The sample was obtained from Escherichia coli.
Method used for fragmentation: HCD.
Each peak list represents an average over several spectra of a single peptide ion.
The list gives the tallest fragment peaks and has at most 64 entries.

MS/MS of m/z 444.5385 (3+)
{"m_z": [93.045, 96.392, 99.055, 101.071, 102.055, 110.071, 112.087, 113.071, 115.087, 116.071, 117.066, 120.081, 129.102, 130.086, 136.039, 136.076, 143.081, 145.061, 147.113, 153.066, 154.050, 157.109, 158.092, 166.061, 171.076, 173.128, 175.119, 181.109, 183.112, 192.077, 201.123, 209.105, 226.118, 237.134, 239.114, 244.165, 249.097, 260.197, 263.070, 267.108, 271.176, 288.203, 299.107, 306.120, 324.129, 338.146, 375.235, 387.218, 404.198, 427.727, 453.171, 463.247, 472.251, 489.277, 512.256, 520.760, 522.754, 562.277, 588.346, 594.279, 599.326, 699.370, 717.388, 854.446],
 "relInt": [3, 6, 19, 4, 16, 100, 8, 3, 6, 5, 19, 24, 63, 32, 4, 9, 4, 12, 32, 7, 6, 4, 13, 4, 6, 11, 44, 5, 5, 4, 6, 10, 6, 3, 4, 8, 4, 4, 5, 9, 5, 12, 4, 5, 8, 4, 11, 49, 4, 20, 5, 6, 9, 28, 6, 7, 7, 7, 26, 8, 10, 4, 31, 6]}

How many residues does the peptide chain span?
Peptide length = 12 residues.

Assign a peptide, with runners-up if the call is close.
GSM(+15.99)DAHEVNSLR
P(correct): 0.99

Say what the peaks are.
175.119 [y(1)], 288.203 [y(2)], 375.235 [y(3)], 489.277 [y(4)], 588.346 [y(5)], 717.388 [y(6)], 854.446 [y(7)], 427.727 [y(7)^2], 463.247 [y(8)^2], 520.760 [y(9)^2], 594.279 [y(10)^2], 145.061 [b(2)], 157.109 [y(1)-18], 158.092 [y(1)-17], 271.176 [y(2)-17], 472.251 [y(4)-17], 562.277 [y(10)-64^2], 299.107 [b(6)-18^2], 117.066 [a(2)], 173.128 [int(SL-28)], 181.109 [int(AH-28)], 183.112 [int(SL-18)], 201.123 [int(SL)], 209.105 [int(AH)], 239.114 [int(HE-28)], 249.097 [int(HE-18)], 263.070 [int(M(+15.99)D)], 267.108 [int(HE)], 324.129 [int(DAH)], 338.146 [int(AHE)], 453.171 [int(DAHE)], 102.055 [imm. E], 110.071 [imm. H], 112.087 [imm. R-17]

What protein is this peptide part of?
Probable protease SohB (sohB, P0AG14), residues 110 to 121.

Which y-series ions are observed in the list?
y1, y2, y3, y4, y5, y6, y7, y8, y9 and y10.

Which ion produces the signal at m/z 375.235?
Identity of m/z 375.235: y(3) - the last 3 residues (SLR), charge 1+.

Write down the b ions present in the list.
b2.